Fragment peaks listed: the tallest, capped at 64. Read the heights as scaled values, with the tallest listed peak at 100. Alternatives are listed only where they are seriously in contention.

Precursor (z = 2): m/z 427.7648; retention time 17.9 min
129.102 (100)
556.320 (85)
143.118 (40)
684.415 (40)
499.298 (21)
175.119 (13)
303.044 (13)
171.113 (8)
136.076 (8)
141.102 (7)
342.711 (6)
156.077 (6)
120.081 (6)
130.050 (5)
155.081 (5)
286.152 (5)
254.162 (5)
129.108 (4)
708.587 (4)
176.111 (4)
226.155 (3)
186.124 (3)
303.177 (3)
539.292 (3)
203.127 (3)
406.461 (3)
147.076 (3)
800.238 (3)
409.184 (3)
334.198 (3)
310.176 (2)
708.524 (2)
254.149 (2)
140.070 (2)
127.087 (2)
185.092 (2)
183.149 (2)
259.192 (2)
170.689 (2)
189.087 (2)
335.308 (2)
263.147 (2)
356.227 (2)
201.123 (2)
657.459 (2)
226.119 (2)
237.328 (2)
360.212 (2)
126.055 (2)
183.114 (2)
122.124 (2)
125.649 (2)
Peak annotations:
mz,ion
127.087,int GP-CO
143.118,a(2)
155.081,int GP
171.113,b(2)
175.119,y(1)
186.124,int KG
254.149,int GPV
286.152,y(2)-NH3
303.177,y(2)
334.198,y(6)-NH3 2+
342.711,y(6) 2+
356.227,b(4)
499.298,y(4)
539.292,y(5)-NH3
556.320,y(5)
684.415,y(6)
Peptide matches:
1. AVKGPVQR (confident)
Formula: C37H67N13O10
Theoretical neutral mass: 853.5134 Da
Backbone bonds with an ion: 5 of 7
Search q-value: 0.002
Protein match: C-C motif chemokine 24 (CCL24, O00175)
Residues: 104-111
Taxon: Homo sapiens
Observed mass: 853.515 Da
Peptide ends: one end was not made by the enzyme

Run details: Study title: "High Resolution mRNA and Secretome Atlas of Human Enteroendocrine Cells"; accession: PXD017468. The sample under study is from Homo sapiens. The sample: material: organoid conditioned medium; treatment: forskolin; dose: 10 µM; time: 24 h secretion after 5 days differentiation; extract: 10 kDa filtrate, endogenous peptides. The proteins had been digested by trypsin. Instrument: Q Exactive HF (fragmentation by HCD).